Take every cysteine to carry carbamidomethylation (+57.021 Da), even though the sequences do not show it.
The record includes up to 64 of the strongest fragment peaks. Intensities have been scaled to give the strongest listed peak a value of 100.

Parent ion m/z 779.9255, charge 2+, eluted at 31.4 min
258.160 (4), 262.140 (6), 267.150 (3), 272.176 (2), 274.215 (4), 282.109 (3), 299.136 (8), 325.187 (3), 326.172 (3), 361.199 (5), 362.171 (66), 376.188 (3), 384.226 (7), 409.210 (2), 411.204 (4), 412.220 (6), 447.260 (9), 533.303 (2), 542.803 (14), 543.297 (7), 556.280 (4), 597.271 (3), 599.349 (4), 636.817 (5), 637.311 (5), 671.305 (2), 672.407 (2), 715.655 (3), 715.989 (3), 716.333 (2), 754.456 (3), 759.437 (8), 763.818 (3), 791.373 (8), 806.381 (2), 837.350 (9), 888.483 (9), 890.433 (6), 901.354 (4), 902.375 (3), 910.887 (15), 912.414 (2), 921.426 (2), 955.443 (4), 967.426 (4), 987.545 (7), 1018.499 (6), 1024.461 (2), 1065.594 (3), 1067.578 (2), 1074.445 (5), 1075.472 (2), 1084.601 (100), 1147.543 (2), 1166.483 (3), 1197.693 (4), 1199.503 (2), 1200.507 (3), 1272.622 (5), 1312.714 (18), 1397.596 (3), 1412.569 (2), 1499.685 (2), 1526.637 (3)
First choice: FVDLPVESELAIAR
ID confidence: 99%
Mods: none
Calculated mass: 1557.8403 Da
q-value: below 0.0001
Precursor neutral mass: 1557.836 Da
Fragment ions: y6 at 672.407 | y7 at 759.437 | y8 at 888.483 | y9 at 987.545 | y10 at 1084.601 | y10++ at 542.803 | y11 at 1197.693 | y11++ at 599.349 | y12 at 1312.714 | b3 at 362.171 | y10-NH3 at 1067.578 | internal DLP at 326.172

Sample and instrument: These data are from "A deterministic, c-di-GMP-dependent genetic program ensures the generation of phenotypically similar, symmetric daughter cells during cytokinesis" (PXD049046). The sample was prepared from Myxococcus xanthus. Recorded for this sample: material: cells; treatment: biotin 100 µM and cephalexin 35 µg/ml; time: 4 h; medium: 1% CTT liquid medium; extract: streptavidin enrichment of biotinylated proteins, on-bead tryptic digest. Proteins were subjected to digestion with trypsin. The instrument was Orbitrap Exploris 480, and the fragmentation method was HCD.